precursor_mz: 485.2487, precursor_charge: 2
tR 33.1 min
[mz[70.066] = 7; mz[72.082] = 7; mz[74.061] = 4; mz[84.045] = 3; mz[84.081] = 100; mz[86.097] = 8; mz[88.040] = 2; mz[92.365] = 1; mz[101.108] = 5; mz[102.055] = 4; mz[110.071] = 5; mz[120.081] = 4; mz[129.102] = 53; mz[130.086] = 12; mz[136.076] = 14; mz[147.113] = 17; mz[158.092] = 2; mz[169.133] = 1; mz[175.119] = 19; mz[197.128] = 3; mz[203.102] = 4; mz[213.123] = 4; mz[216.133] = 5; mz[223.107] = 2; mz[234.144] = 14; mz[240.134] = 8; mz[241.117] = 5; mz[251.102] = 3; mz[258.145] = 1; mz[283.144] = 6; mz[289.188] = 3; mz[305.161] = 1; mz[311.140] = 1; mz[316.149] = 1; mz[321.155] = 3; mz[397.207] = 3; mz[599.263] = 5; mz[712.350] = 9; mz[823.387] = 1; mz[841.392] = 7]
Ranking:
1. KEIDSYSK (confidence 99%)
Chemical formula: C42H68N10O16
Intensity explained: 78%
Cleavages seen: 6 of 7
Observed mass: 968.483 Da
Residues the ladder does not order: D4-S5
Peak annotations: 84.045 imm(E-H2O), 84.081 imm(K-NH3), 86.097 imm(L/I), 88.040 imm(D), 101.108 a1, 102.055 imm(E), 129.102 y1-H2O, 130.086 y1-NH3, 136.076 imm(Y), 147.113 y1, 216.133 y2-H2O, 234.144 y2, 240.134 b2-H2O, 241.117 b2-NH3, 258.145 b2, 316.149 int(IDS), 397.207 y3, 599.263 y5, 712.350 y6, 823.387 b7, 841.392 y7

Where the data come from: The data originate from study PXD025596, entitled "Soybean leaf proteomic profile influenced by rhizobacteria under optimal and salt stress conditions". Taxon: Glycine max. The peptides come from proteins digested with trypsin. Data were collected on Q Exactive HF.